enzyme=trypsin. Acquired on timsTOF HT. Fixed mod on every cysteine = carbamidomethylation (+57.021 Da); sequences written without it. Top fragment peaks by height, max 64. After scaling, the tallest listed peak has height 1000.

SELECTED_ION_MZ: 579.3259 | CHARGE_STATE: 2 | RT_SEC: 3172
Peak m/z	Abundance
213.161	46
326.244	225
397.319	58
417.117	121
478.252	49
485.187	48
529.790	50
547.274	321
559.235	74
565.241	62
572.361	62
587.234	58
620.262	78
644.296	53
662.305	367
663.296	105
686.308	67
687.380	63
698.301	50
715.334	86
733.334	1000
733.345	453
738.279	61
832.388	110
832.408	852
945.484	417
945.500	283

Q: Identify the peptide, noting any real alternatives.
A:
1. VLLVAN(deam)GEDVK (99%)

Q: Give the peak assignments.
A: {"b2": 213.161, "b3": 326.244, "y10++": 529.790, "y5": 547.274, "y6-H2O": 644.296, "y6": 662.305, "y7-H2O": 715.334, "y7": 733.334, "y8": 832.408, "y9": 945.484}

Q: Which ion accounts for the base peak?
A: m/z 733.334, ion y7, the last 7 residues (ANGEDVK), charge 1+.